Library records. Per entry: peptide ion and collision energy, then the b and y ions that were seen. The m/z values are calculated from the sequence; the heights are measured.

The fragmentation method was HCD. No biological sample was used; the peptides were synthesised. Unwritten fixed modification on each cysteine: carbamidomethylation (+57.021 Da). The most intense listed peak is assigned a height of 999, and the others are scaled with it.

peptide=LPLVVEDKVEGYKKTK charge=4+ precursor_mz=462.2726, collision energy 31
MZ:147.113; rel:100; ann:y1,
MZ:211.144; rel:999; ann:b2,
MZ:248.160; rel:190; ann:y2,
MZ:252.679; rel:20; ann:y4++,
MZ:324.228; rel:40; ann:b3,
MZ:334.211; rel:20; ann:y5++,
MZ:360.885; rel:70; ann:y9+++,
MZ:362.721; rel:130; ann:y6++,
MZ:376.255; rel:150; ann:y3,
MZ:399.228; rel:370; ann:y10+++,
MZ:423.297; rel:40; ann:b4,
MZ:427.243; rel:80; ann:y7++,
MZ:442.242; rel:20; ann:y11+++,
MZ:475.265; rel:170; ann:y12+++,
MZ:476.777; rel:200; ann:y8++,
MZ:504.350; rel:80; ann:y4,
MZ:508.287; rel:330; ann:y13+++,
MZ:522.365; rel:20; ann:b5,
MZ:540.824; rel:140; ann:y9++,
MZ:545.982; rel:220; ann:y14+++,
MZ:578.333; rel:899; ann:y15+++,
MZ:590.335; rel:30; ann:b11++,
MZ:598.338; rel:230; ann:y10++,
MZ:662.859; rel:400; ann:y11++,
MZ:667.414; rel:20; ann:y5,
MZ:712.393; rel:989; ann:y12++,
MZ:724.435; rel:140; ann:y6,
MZ:761.927; rel:759; ann:y13++,
MZ:818.469; rel:240; ann:y14++,
MZ:853.478; rel:130; ann:y7,
MZ:952.546; rel:80; ann:y8,
MZ:1080.641; rel:20; ann:y9,
MZ:1195.668; rel:20; ann:y10,
MZ:1324.711; rel:20; ann:y11

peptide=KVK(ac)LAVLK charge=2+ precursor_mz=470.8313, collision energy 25
MZ:147.113; rel:945; ann:y1,
MZ:228.171; rel:64; ann:b2,
MZ:260.197; rel:676; ann:y2,
MZ:359.265; rel:43; ann:y3,
MZ:398.276; rel:54; ann:b3,
MZ:430.302; rel:43; ann:y4,
MZ:543.386; rel:140; ann:y5,
MZ:582.397; rel:258; ann:b5,
MZ:681.466; rel:999; ann:b6,
MZ:713.492; rel:365; ann:y6,
MZ:794.550; rel:752; ann:b7,
MZ:812.560; rel:472; ann:y7

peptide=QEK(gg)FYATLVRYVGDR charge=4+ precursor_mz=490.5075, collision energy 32
MZ:175.119; rel:230; ann:y1,
MZ:258.108; rel:40; ann:b2,
MZ:347.167; rel:40; ann:y3,
MZ:432.738; rel:270; ann:y7++,
MZ:446.236; rel:30; ann:y4,
MZ:489.280; rel:410; ann:y8++,
MZ:500.246; rel:30; ann:b3,
MZ:539.804; rel:989; ann:y9++,
MZ:575.322; rel:999; ann:y10++,
MZ:609.299; rel:70; ann:y5,
MZ:647.315; rel:20; ann:b4,
MZ:656.854; rel:330; ann:y11++,
MZ:730.388; rel:80; ann:y12++,
MZ:977.553; rel:10; ann:y8

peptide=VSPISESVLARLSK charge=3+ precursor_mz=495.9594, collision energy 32
MZ:147.113; rel:74; ann:y1,
MZ:187.108; rel:305; ann:b2,
MZ:234.145; rel:53; ann:y2,
MZ:344.229; rel:53; ann:y6++,
MZ:347.229; rel:32; ann:y3,
MZ:393.763; rel:21; ann:y7++,
MZ:437.279; rel:116; ann:y8++,
MZ:501.801; rel:74; ann:y9++,
MZ:503.330; rel:63; ann:y4,
MZ:545.317; rel:999; ann:y10++,
MZ:574.367; rel:284; ann:y5,
MZ:601.859; rel:420; ann:y11++,
MZ:613.319; rel:32; ann:b6,
MZ:650.385; rel:789; ann:y12++,
MZ:687.451; rel:389; ann:y6,
MZ:693.901; rel:221; ann:y13++,
MZ:786.520; rel:126; ann:y7,
MZ:873.552; rel:284; ann:y8,
MZ:1002.594; rel:105; ann:y9,
MZ:1089.626; rel:452; ann:y10,
MZ:1202.710; rel:63; ann:y11

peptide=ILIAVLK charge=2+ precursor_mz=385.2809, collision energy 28
MZ:147.113; rel:80; ann:y1,
MZ:227.175; rel:300; ann:b2,
MZ:260.197; rel:230; ann:y2,
MZ:272.197; rel:10; ann:y5++,
MZ:328.739; rel:10; ann:y6++,
MZ:340.259; rel:10; ann:b3,
MZ:359.265; rel:100; ann:y3,
MZ:411.297; rel:20; ann:b4,
MZ:430.302; rel:230; ann:y4,
MZ:510.365; rel:20; ann:b5,
MZ:543.386; rel:999; ann:y5,
MZ:656.471; rel:519; ann:y6

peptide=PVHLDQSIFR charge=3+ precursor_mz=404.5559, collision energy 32
MZ:167.597; rel:60; ann:b3++,
MZ:175.119; rel:410; ann:y1,
MZ:197.128; rel:20; ann:b2,
MZ:218.139; rel:20; ann:y3++,
MZ:224.139; rel:40; ann:b4++,
MZ:281.653; rel:559; ann:b5++,
MZ:322.187; rel:999; ann:y2,
MZ:334.187; rel:669; ann:b3,
MZ:345.682; rel:70; ann:b6++,
MZ:435.271; rel:460; ann:y3,
MZ:447.271; rel:100; ann:b4,
MZ:508.270; rel:40; ann:y8++,
MZ:522.303; rel:719; ann:y4,
MZ:562.298; rel:260; ann:b5,
MZ:650.362; rel:210; ann:y5,
MZ:690.357; rel:60; ann:b6,
MZ:765.389; rel:120; ann:y6,
MZ:777.389; rel:30; ann:b7,
MZ:878.473; rel:80; ann:y7

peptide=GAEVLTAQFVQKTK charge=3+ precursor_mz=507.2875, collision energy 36
MZ:129.066; rel:999; ann:b2,
MZ:147.113; rel:250; ann:y1,
MZ:248.160; rel:300; ann:y2,
MZ:258.108; rel:619; ann:b3,
MZ:357.177; rel:110; ann:b4,
MZ:375.729; rel:50; ann:y6++,
MZ:376.255; rel:400; ann:y3,
MZ:439.758; rel:130; ann:y7++,
MZ:470.261; rel:20; ann:b5,
MZ:475.277; rel:390; ann:y8++,
MZ:504.314; rel:460; ann:y4,
MZ:525.801; rel:539; ann:y9++,
MZ:582.343; rel:320; ann:y10++,
MZ:603.382; rel:559; ann:y5,
MZ:631.877; rel:100; ann:y11++,
MZ:642.346; rel:20; ann:b7,
MZ:696.398; rel:40; ann:y12++,
MZ:750.451; rel:959; ann:y6,
MZ:878.509; rel:430; ann:y7,
MZ:949.547; rel:589; ann:y8,
MZ:1050.594; rel:519; ann:y9,
MZ:1163.678; rel:130; ann:y10

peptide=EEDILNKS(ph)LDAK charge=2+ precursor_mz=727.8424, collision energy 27
MZ:147.113; rel:330; ann:y1,
MZ:218.150; rel:999; ann:y2,
MZ:259.092; rel:100; ann:b2,
MZ:333.177; rel:140; ann:y3,
MZ:374.119; rel:450; ann:b3,
MZ:446.261; rel:140; ann:y4,
MZ:487.203; rel:190; ann:b4,
MZ:541.286; rel:170; ann:y9++,
MZ:598.800; rel:180; ann:y10++,
MZ:600.288; rel:190; ann:b5,
MZ:613.259; rel:120; ann:y5,
MZ:663.321; rel:120; ann:y11++,
MZ:714.330; rel:90; ann:b6,
MZ:842.425; rel:100; ann:b7,
MZ:855.397; rel:300; ann:y7,
MZ:968.481; rel:370; ann:y8,
MZ:1237.535; rel:190; ann:b10

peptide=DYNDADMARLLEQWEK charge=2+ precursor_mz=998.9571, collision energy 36
MZ:147.113; rel:999; ann:y1,
MZ:276.155; rel:771; ann:y2,
MZ:279.098; rel:708; ann:b2,
MZ:393.140; rel:329; ann:b3,
MZ:462.235; rel:822; ann:y3,
MZ:508.167; rel:341; ann:b4,
MZ:579.205; rel:76; ann:b5,
MZ:590.293; rel:228; ann:y4,
MZ:652.345; rel:215; ann:y10++,
MZ:694.231; rel:63; ann:b6,
MZ:719.336; rel:253; ann:y5,
MZ:745.377; rel:392; ann:y12++,
MZ:832.420; rel:215; ann:y6,
MZ:941.444; rel:76; ann:y15++,
MZ:1052.410; rel:480; ann:b9,
MZ:1101.605; rel:190; ann:y8,
MZ:1165.494; rel:266; ann:b10,
MZ:1172.642; rel:228; ann:y9,
MZ:1278.578; rel:278; ann:b11,
MZ:1303.683; rel:443; ann:y10,
MZ:1407.621; rel:734; ann:b12,
MZ:1418.710; rel:303; ann:y11,
MZ:1489.747; rel:190; ann:y12,
MZ:1535.679; rel:392; ann:b13,
MZ:1604.774; rel:89; ann:y13

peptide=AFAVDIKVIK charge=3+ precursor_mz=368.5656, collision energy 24
MZ:147.113; rel:190; ann:y1,
MZ:219.113; rel:480; ann:b2,
MZ:260.197; rel:100; ann:y2,
MZ:290.150; rel:70; ann:b3,
MZ:300.726; rel:350; ann:y5++,
MZ:358.239; rel:210; ann:y6++,
MZ:359.265; rel:150; ann:y3,
MZ:407.773; rel:460; ann:y7++,
MZ:443.292; rel:999; ann:y8++,
MZ:487.360; rel:190; ann:y4,
MZ:516.826; rel:260; ann:y9++,
MZ:600.444; rel:230; ann:y5,
MZ:715.471; rel:929; ann:y6,
MZ:814.540; rel:190; ann:y7,
MZ:885.577; rel:50; ann:y8

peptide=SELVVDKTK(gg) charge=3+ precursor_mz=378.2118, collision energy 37
MZ:131.081; rel:50; ann:y1++,
MZ:217.082; rel:999; ann:b2,
MZ:261.156; rel:300; ann:y1,
MZ:330.166; rel:190; ann:b3,
MZ:362.203; rel:490; ann:y2,
MZ:402.235; rel:40; ann:y6++,
MZ:429.234; rel:30; ann:b4,
MZ:490.298; rel:240; ann:y3,
MZ:605.325; rel:300; ann:y4,
MZ:704.394; rel:220; ann:y5,
MZ:803.462; rel:30; ann:y6

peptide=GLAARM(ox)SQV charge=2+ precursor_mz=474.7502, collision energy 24
MZ:118.086; rel:320; ann:y1,
MZ:171.113; rel:659; ann:b2,
MZ:242.150; rel:270; ann:b3,
MZ:246.145; rel:50; ann:y2,
MZ:389.697; rel:340; ann:y7++,
MZ:416.211; rel:569; ann:b8++,
MZ:446.239; rel:120; ann:y8++,
MZ:616.324; rel:150; ann:b6,
MZ:636.313; rel:230; ann:y5,
MZ:703.356; rel:250; ann:b7,
MZ:707.350; rel:420; ann:y6,
MZ:778.388; rel:999; ann:y7,
MZ:831.414; rel:440; ann:b8

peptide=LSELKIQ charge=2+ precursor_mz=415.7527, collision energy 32
MZ:147.076; rel:240; ann:y1,
MZ:201.123; rel:689; ann:b2,
MZ:260.160; rel:370; ann:y2,
MZ:330.166; rel:390; ann:b3,
MZ:359.211; rel:20; ann:y6++,
MZ:388.255; rel:749; ann:y3,
MZ:443.250; rel:40; ann:b4,
MZ:501.340; rel:659; ann:y4,
MZ:571.345; rel:999; ann:b5,
MZ:630.382; rel:420; ann:y5,
MZ:717.414; rel:769; ann:y6

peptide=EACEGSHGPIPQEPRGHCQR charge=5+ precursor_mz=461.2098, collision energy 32
MZ:175.119; rel:40; ann:y1,
MZ:303.178; rel:20; ann:y2,
MZ:304.152; rel:40; ann:y7+++,
MZ:407.198; rel:20; ann:y6++,
MZ:422.204; rel:280; ann:y10+++,
MZ:455.725; rel:390; ann:y7++,
MZ:463.208; rel:40; ann:y3,
MZ:520.246; rel:110; ann:y8++,
MZ:556.943; rel:30; ann:y14+++,
MZ:584.275; rel:230; ann:y9++,
MZ:604.961; rel:30; ann:y16+++,
MZ:632.802; rel:999; ann:y10++,
MZ:647.975; rel:30; ann:y17+++,
MZ:657.289; rel:30; ann:y5,
MZ:689.344; rel:20; ann:y11++,
MZ:701.318; rel:10; ann:y18+++,
MZ:737.870; rel:90; ann:y12++,
MZ:766.381; rel:90; ann:y13++